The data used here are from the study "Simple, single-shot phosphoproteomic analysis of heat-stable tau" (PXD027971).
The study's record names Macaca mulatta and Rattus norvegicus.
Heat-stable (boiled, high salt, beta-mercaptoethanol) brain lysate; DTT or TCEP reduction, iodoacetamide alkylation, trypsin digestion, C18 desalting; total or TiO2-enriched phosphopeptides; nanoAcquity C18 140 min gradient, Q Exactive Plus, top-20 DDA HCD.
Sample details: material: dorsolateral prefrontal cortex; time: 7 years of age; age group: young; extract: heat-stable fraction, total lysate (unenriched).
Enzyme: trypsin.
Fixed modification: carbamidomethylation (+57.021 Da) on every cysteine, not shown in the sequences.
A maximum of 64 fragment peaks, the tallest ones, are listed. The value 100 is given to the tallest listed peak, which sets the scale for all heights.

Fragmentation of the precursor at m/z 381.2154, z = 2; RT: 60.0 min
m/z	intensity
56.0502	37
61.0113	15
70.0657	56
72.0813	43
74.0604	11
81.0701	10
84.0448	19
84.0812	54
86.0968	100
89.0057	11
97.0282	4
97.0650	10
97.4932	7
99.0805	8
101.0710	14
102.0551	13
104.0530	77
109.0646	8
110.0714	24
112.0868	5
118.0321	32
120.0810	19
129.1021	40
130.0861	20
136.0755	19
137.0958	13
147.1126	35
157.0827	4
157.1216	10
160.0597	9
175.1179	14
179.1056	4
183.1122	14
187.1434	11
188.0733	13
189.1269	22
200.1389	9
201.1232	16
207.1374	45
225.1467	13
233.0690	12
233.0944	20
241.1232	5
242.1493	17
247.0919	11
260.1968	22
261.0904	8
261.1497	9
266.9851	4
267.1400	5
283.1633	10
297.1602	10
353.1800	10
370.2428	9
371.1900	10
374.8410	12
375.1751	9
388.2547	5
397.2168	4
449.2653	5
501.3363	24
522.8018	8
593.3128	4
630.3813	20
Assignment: MEIGAIK - very high
Mods: none
Molecular formula: C33H60N8O10S
Error: +1.2 ppm
Explained intensity: 43%
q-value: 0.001
Taxon: Rattus norvegicus
Neutral mass: 760.416 Da
Assigned peaks: {"147.1126": "y(1)+", "260.1968": "y(2)+", "388.2547": "y(4)+", "501.3363": "y(5)+", "630.3813": "y(6)+", "261.0904": "b(2)+", "129.1021": "y(1)-H2O+", "130.0861": "y(1)-NH3+", "370.2428": "y(4)-H2O+", "233.0944": "a(2)+", "242.1493": "int. IGA", "371.1900": "int. EIGA", "84.0448": "immonium E-H2O", "84.0812": "immonium K-NH3", "86.0968": "immonium L/I", "102.0551": "immonium E", "104.0530": "immonium M"}